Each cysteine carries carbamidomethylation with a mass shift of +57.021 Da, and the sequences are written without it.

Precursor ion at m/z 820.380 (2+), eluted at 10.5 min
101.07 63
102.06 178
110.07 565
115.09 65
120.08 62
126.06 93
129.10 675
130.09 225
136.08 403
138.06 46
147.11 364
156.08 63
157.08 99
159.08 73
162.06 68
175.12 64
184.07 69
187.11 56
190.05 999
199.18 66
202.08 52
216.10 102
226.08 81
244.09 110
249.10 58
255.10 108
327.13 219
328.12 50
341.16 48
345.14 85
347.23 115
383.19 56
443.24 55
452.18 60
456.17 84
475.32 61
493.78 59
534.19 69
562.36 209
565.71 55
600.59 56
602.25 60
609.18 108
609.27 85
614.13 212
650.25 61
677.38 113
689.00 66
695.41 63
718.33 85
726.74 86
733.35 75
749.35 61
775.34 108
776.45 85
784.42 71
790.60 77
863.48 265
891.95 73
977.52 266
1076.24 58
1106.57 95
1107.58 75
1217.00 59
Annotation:
ion	m/z
y(1)	147.11
y(3)	347.23
y(4)	475.32
y(5)	562.36
y(6)	677.38
y(7)	776.45
y(8)	863.48
y(9)	977.52
y(10)	1106.57
b(1)	190.05
b(4)	534.19
y(1)-18	129.10
y(1)-17	130.09
b(2)-64	255.10
a(1)	162.06
internal ENT-18	327.13
internal ENT	345.14
imm E	102.06
Top hit: [+42.0106]-M[+15.9949]ENTENSVDSKSIK
Assignment confidence: near certain, 99%
Bonds covered: 10 of 13
Measured neutral mass: 1638.745 Da
Residues whose order the peaks leave open: E2-T4, S12-I13

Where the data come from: Derived from Homo sapiens. Conditions of this sample: material: peripheral blood mononuclear cells; treatment: inflammatory stimulation; extract: cytoplasmic protein fraction; method: Q Exactive, shotgun LC-MS/MS. Peptides were generated by digestion with trypsin. Ions fragmented via HCD.